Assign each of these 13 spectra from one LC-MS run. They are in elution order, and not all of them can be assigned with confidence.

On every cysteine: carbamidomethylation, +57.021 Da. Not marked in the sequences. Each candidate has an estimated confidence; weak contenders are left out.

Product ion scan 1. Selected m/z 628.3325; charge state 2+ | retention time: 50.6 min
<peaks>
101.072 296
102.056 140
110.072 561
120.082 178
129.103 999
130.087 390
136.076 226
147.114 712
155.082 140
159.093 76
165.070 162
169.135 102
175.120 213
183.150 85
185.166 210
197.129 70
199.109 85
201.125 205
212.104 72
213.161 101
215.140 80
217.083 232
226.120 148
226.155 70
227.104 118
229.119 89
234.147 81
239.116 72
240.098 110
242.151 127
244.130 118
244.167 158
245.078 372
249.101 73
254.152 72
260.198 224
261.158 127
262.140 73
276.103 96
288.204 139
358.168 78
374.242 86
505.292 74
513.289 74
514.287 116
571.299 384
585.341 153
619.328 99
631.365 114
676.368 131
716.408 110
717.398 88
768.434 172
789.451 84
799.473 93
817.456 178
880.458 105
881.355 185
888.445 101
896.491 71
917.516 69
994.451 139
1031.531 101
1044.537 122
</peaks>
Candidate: DELQHEEILK with an M+2 precursor
Match confidence: 0.90
Could also be: none found
Matched intensity: 45%; Cleavages seen: 7 of 9; Protein: Very long-chain fatty acid transport protein (FAT1, Q59NN4); Position in protein: 563-572
Peak annotations:
- y1-H2O, 129.103
- y1, 147.114
- imm. H, 110.072
- y1-NH3, 130.087
- b2, 245.078
- imm. Q, 101.072
- a2, 217.083
- y2, 260.198
- b7, 881.355
- y6, 768.434
- imm. E, 102.056
- b8, 994.451
- y5, 631.365
- b3, 358.168
- y8++, 505.292
- y7, 896.491

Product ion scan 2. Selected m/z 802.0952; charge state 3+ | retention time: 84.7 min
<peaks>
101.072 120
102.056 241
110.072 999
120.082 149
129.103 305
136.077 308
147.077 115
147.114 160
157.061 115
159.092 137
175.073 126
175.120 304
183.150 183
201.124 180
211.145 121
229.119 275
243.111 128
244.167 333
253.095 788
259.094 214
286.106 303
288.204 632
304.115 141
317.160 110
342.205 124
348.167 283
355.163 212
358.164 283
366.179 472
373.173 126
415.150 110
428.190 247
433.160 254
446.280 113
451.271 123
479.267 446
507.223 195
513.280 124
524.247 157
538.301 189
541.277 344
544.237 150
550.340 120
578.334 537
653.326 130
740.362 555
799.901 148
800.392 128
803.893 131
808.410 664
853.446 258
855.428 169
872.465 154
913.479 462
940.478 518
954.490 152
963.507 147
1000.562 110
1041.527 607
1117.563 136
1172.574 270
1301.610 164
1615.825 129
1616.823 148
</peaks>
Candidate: HDLLVPLPSNTTDKNQINDLR with an M+1 precursor
Match confidence: 0.90
Could also be: none found
Matched intensity: 42%; Cleavages seen: 9 of 20; Protein: Proteasome regulatory particle lid subunit (RPN12, Q59SD0); Position in protein: 36-56
Peak annotations:
- imm. H, 110.072
- b2, 253.095
- y14++, 808.410
- y2, 288.204
- b5, 578.334
- b3, 366.179
- y16++, 913.479
- b4, 479.267
- y1, 175.120
- b3-H2O, 348.167
- y7, 872.465
- y14 iso1, 1616.823
- y14-NH3++, 799.901
- y14, 1615.825
- int. DLL, 342.205
- a4, 451.271
- a5, 550.340
- imm. Q, 101.072
- y8, 1000.562

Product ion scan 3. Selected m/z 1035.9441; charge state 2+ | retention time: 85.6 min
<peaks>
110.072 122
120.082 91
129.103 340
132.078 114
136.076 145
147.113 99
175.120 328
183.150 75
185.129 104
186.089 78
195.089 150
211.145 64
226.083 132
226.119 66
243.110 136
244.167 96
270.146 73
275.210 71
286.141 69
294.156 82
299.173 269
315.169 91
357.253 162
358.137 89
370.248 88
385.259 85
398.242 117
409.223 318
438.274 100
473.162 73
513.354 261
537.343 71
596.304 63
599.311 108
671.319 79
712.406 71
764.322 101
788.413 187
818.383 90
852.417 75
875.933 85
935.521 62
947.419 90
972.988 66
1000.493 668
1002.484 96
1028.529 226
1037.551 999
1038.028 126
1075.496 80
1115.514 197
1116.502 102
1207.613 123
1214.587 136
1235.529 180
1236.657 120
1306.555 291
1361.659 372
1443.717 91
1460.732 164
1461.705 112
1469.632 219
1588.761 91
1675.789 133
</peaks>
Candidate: NQDDKYACQEFFDAYR with an M+1 precursor
Match confidence: 0.99
Could also be: none found
Matched intensity: 25%; Cleavages seen: 12 of 15; Protein: Cytochrome c oxidase-assembly factor COX23, mitochondrial (COX23, Q5A884); Position in protein: 101-116
Peak annotations:
- y1, 175.120
- y3, 409.223
- y10, 1306.555
- y11, 1469.632
- y9, 1235.529
- imm. Y, 136.076
- b2, 243.110
- b2-NH3, 226.083
- b6, 764.322
- imm. F, 120.082
- y6, 818.383
- y7, 947.419
- b3, 358.137
- y8, 1075.496
- y5, 671.319
- b4, 473.162

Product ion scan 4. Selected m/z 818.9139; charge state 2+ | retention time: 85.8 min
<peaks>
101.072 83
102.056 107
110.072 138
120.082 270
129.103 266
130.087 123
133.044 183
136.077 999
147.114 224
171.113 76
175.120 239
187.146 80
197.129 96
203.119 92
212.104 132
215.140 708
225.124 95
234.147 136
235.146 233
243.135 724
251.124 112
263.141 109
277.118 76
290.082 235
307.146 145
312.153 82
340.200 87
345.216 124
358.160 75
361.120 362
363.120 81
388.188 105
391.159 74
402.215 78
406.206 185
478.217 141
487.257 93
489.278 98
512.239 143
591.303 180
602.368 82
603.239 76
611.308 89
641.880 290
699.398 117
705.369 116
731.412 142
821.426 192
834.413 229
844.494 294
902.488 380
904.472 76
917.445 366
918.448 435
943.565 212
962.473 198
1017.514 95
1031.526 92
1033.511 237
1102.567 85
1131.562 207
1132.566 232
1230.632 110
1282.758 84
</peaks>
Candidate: ELYVNDPTIIEDSK with an M+1 precursor
Match confidence: 0.99
Could also be: none found
Matched intensity: 42%; Cleavages seen: 9 of 13; Protein: GDP-Man:Man(3)GlcNAc(2)-PP-Dol alpha-1,2-mannosyltransferase (ALG11, Q59S72); Position in protein: 545-558
Peak annotations:
- imm. Y, 136.077
- b2, 243.135
- a2, 215.140
- y8, 902.488
- y1-H2O, 129.103
- y10 iso1, 1132.566
- y1, 147.114
- y10, 1131.562
- y5, 591.303
- y4, 478.217
- y2, 234.147
- y1-NH3, 130.087
- y11, 1230.632
- a1, 102.056
- b3-H2O, 388.188
- y9, 1017.514
- b2-H2O, 225.124
- b4-H2O, 487.257
- int. IED, 358.160

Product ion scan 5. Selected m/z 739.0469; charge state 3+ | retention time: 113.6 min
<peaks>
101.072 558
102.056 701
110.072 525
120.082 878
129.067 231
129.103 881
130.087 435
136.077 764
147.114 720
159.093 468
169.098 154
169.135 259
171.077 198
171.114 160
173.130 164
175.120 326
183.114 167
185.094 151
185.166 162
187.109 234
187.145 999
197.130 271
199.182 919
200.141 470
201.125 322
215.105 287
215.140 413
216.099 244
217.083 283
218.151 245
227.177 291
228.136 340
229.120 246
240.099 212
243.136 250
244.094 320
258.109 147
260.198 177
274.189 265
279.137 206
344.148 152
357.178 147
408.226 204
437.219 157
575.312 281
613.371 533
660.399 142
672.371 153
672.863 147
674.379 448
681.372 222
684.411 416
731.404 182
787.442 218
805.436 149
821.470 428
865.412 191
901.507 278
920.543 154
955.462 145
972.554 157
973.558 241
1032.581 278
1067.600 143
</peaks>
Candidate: LGGPTLESTEEQANLVDEIAK with an M+1 precursor
Match confidence: 0.90
Could also be: none found
Matched intensity: 32%; Cleavages seen: 8 of 20; Protein: D-lactate dehydrogenase (cytochrome) (DLD1, A0A1D8PGR9); Position in protein: 371-391
Peak annotations:
- y1-H2O, 129.103
- y1, 147.114
- imm. E, 102.056
- imm. Q, 101.072
- a3, 200.141
- y6, 674.379
- y1-NH3, 130.087
- b3, 228.136
- y2-NH3, 201.125
- y5, 575.312
- y8, 901.507
- y2, 218.151
- y9 iso1, 973.558
- b5-H2O, 408.226
- b2, 171.114
- y9, 972.554
- int. VDE, 344.148

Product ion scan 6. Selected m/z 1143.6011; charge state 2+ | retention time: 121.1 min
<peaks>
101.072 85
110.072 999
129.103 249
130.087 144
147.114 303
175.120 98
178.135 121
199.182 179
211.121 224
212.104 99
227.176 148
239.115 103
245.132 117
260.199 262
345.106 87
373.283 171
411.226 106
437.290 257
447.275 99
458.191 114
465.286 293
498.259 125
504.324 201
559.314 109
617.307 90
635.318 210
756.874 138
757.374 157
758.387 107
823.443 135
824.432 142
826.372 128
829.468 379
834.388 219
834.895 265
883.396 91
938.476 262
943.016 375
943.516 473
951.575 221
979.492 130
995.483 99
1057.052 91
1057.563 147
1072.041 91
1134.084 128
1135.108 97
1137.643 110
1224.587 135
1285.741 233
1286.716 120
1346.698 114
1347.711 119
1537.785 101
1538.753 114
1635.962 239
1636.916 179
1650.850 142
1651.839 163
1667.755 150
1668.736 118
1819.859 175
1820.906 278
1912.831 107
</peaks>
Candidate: GDIDPNRDLIDSLLIHSTYK with an M+1 precursor
Match confidence: 0.90
Could also be: none found
Matched intensity: 31%; Cleavages seen: 8 of 19; Protein: Lanosterol 14-alpha demethylase (ERG11, P10613); Position in protein: 268-287
Peak annotations:
- imm. H, 110.072
- y16++ iso1, 943.516
- y16++, 943.016
- y1, 147.114
- y1-H2O, 129.103
- y5, 635.318
- y1-NH3, 130.087
- b11, 1224.587
- p-H2O++, 1134.084
- y4, 498.259
- y3, 411.226
- b14, 1537.785
- b8, 883.396
- y5-H2O, 617.307

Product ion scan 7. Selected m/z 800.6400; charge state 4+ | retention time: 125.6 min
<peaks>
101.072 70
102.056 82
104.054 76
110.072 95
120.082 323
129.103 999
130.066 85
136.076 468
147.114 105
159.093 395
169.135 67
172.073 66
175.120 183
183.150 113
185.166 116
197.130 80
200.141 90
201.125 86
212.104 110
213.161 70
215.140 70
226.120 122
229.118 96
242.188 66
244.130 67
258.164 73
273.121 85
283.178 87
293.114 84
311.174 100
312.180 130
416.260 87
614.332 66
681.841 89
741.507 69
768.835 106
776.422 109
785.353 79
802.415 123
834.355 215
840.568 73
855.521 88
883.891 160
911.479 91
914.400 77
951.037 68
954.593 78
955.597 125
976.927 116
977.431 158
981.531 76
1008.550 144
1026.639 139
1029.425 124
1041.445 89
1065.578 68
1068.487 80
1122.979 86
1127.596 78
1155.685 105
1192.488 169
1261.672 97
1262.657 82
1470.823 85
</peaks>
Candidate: VLKPGGVFGVYEWVMTDKYDETNEEHR with an M+1 precursor
Match confidence: 0.99
Could also be: none found
Matched intensity: 51%; Cleavages seen: 14 of 26; Protein: Sterol 24-C-methyltransferase (ERG6, O74198); Position in protein: 216-242
Peak annotations:
- imm. Y, 136.076
- imm. W, 159.093
- imm. F, 120.082
- y13++, 834.355
- y1, 175.120
- y9, 1192.488
- y14++, 883.891
- y15++ iso1, 977.431
- y2, 312.180
- b10 iso1, 955.597
- y8, 1029.425
- a2, 185.166
- y15++, 976.927
- int. PGG, 212.104
- y12++, 768.835
- int. PGGV, 311.174
- imm. H, 110.072
- y16++, 1041.445
- b9, 855.521
- int. KPG, 283.178
- y17++, 1122.979
- int. YE, 293.114
- imm. E, 102.056
- y6, 785.353
- b10, 954.593
- y7, 914.400
- imm. M, 104.054
- b2, 213.161
- int. DK, 244.130
- int. LK, 242.188

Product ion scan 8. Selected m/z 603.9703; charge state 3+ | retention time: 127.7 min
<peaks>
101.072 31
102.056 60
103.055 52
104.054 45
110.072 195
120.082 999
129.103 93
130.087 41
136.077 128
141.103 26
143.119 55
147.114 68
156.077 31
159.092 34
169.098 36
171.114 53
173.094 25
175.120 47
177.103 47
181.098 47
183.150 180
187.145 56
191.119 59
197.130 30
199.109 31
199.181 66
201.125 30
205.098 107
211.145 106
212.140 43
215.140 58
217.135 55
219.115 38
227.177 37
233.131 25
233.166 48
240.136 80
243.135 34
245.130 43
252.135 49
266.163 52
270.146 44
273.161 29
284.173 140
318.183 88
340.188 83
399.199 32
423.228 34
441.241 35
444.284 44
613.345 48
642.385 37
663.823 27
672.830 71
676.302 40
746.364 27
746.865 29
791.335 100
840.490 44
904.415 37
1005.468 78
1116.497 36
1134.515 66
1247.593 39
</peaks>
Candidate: FGIFPLETIDNYDHK with an M+1 precursor
Match confidence: 0.99
Could also be: none found
Matched intensity: 74%; Cleavages seen: 12 of 14; Protein: Mannosyltransferase (ECM39, Q5A5B6); Position in protein: 43-57
Peak annotations:
- imm. F, 120.082
- imm. H, 110.072
- int. PL-CO, 183.150
- y2, 284.173
- imm. Y, 136.077
- b2, 205.098
- int. PL, 211.145
- y6, 791.335
- y1-H2O, 129.103
- b3, 318.183
- int. PLE, 340.188
- y8, 1005.468
- y11++, 672.830
- y1, 147.114
- y9, 1134.515
- imm. E, 102.056
- int. TI, 215.140
- int. TI-CO, 187.145
- int. GI-CO, 143.119
- int. FP-CO, 217.135
- int. GI, 171.114
- y2-H2O, 266.163
- a2, 177.103
- int. FP, 245.130
- y1-NH3, 130.087
- y5, 676.302
- y10, 1247.593
- y7, 904.415
- y9-H2O, 1116.497
- int. LE, 243.135
- y3, 399.199
- int. TI-H2O, 197.130
- y12++ iso1, 746.865
- y12++, 746.364
- y11-H2O++, 663.823

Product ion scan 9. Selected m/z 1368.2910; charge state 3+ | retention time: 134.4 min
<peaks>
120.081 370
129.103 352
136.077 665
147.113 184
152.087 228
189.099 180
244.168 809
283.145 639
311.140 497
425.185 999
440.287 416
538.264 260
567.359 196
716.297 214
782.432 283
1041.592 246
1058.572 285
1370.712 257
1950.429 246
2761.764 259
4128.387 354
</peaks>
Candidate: YFNIVSDDN(deam)GNIWTWGDNSCGQCGDINTTDLKPVPK with an M+1 precursor
Match confidence: 0.25
Could also be: YFNIVSDDNGNIWTWGDNSCGQCGDINTTDLKPVPK with an M+2 precursor - 0.20; YFNIVSDDNGN(deam)IWTWGDNSCGQCGDINTTDLKPVPK with an M+1 precursor - 0.05; another sequence or form - 0.50
Peak annotations (top candidate):
- b3, 425.185
- y2, 244.168
- imm. Y, 136.077
- a2, 283.145
- b2, 311.140
- y4, 440.287
- imm. F, 120.081
- y1-H2O, 129.103
- b4, 538.264
- y1, 147.113

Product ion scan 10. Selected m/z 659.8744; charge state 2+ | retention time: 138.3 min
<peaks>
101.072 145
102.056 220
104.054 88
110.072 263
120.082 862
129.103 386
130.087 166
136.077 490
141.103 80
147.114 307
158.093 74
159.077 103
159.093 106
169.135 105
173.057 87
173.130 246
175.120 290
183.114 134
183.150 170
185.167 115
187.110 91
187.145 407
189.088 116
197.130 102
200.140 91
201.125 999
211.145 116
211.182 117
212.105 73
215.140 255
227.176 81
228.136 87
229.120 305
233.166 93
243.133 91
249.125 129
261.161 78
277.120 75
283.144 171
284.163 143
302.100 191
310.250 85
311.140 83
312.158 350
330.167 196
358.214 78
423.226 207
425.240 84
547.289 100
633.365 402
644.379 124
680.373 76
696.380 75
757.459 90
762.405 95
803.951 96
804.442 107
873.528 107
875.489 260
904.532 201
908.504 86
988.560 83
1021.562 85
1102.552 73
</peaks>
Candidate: DITILEPIFEK with an M+1 precursor
Match confidence: 0.99
Could also be: none found
Matched intensity: 43%; Cleavages seen: 7 of 10; Protein: ADF-H domain-containing protein (CAALFM_C206770WA, A0A1D8PHR2); Position in protein: 55-65
Peak annotations:
- a2, 201.125
- imm. F, 120.082
- y5, 633.365
- y1-H2O, 129.103
- b3-H2O, 312.158
- y1, 147.114
- b2, 229.120
- y7, 875.489
- imm. E, 102.056
- y3, 423.226
- b3, 330.167
- y1-NH3, 130.087
- y6, 762.405
- b4-H2O, 425.240
- int. PIF, 358.214

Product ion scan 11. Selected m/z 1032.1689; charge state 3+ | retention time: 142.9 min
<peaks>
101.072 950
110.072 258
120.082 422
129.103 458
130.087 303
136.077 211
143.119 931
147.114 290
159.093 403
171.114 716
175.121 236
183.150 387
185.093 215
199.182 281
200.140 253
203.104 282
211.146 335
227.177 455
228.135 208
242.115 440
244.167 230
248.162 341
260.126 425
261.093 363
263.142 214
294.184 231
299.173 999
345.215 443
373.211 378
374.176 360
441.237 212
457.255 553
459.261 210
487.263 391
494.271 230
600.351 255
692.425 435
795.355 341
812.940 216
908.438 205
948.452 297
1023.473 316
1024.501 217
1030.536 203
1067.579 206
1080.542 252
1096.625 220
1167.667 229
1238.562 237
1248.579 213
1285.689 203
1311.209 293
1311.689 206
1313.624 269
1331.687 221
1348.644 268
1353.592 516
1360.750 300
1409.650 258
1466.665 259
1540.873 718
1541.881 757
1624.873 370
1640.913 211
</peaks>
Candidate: GLQVAEAACNVTNDLKGESLEVATDMETK with an M+1 precursor
Match confidence: 0.90
Could also be: none found
Matched intensity: 28%; Cleavages seen: 8 of 28; Protein: methylmalonate-semialdehyde dehydrogenase (CoA acylating) (ALD6, A0A1D8PM94); Position in protein: 141-169
Peak annotations:
- b3, 299.173
- imm. Q, 101.072
- a2, 143.119
- b2, 171.114
- y1-H2O, 129.103
- y2, 248.162
- y7, 795.355
- y9, 1023.473
- y1-NH3, 130.087
- y1, 147.114
- y25++, 1348.644
- y13, 1409.650

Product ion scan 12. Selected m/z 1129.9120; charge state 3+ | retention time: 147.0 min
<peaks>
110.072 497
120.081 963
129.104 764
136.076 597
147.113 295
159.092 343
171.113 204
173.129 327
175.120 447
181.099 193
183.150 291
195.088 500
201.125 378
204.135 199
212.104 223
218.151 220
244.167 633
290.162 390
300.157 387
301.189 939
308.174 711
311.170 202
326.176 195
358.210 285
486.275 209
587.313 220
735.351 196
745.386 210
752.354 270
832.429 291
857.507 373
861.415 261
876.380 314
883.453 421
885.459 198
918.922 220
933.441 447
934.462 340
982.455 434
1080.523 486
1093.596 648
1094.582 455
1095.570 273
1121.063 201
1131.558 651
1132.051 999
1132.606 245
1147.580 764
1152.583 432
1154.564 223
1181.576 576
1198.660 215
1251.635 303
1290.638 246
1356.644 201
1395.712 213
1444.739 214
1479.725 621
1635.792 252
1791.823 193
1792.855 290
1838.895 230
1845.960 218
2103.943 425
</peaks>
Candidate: LGEINQLDPIPPTPETEFTITFTSGTTGANPK with an M+1 precursor
Match confidence: 0.90
Could also be: none found
Matched intensity: 31%; Cleavages seen: 14 of 31; Protein: Medium-chain fatty acid-CoA ligase (FAA21, A0A1D8PJI7); Position in protein: 254-285
Peak annotations:
- imm. F, 120.081
- y1-H2O, 129.104
- y22++, 1147.580
- b10, 1093.596
- y2, 244.167
- y12, 1181.576
- y11, 1080.523
- b8, 883.453
- b3, 300.157
- y1, 147.113
- y9, 832.429
- y3, 358.210
- y6, 587.313
- y14, 1395.712
- y8, 745.386
- y5, 486.275
- b2, 171.113

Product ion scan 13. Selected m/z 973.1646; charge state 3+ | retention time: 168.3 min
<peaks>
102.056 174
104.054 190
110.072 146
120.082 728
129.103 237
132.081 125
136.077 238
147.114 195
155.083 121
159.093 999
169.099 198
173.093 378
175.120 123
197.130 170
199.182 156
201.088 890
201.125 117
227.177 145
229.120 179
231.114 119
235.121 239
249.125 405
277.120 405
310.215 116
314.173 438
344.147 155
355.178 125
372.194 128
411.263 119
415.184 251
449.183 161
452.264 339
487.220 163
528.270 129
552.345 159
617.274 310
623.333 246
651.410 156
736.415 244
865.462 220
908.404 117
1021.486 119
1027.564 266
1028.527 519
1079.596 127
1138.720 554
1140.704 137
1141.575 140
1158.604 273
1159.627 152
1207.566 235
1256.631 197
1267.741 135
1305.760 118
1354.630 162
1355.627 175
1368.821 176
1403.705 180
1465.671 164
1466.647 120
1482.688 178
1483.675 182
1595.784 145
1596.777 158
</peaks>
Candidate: IPVTINNGFAMPAWFDIYELGNPHAK with an M+2 precursor
Match confidence: 0.90
Could also be: none found
Matched intensity: 44%; Cleavages seen: 12 of 25; Protein: Acyl-protein thioesterase 1 (CAALFM_C502400WA, Q5AGD1); Position in protein: 59-84
Peak annotations:
- imm. W, 159.093
- imm. F, 120.082
- y9, 1028.527
- y4, 452.264
- int. PAWFD, 617.274
- b11, 1158.604
- b10, 1027.564
- y6, 623.333
- y7, 736.415
- imm. Y, 136.077
- y1-H2O, 129.103
- y8, 865.462
- y11, 1256.631
- y1, 147.114
- imm. M, 104.054
- y12, 1403.705
- imm. E, 102.056
- int. WFD, 449.183
- imm. H, 110.072
- b11-NH3, 1141.575
- int. PAW, 355.178
- b4, 411.263
- y2-NH3, 201.125
- b3, 310.215

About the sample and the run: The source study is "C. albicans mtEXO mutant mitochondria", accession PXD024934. Sampled organism(s): Candida albicans. The study examines how loss of the main mitochondrial RNA-degrading complex (mtEXO) changes the mitochondrial proteome of Candida albicans. Proteins from mitochondria isolated from mutant and control strains were compared by LC-MS/MS. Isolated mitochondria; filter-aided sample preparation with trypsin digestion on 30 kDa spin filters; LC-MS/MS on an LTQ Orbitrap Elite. Sample conditions: material: isolated mitochondria; extract: FASP trypsin digest. The proteins had been digested by trypsin. The peptide ions were fragmented by HCD; the mass spectrometer was LTQ Orbitrap Elite.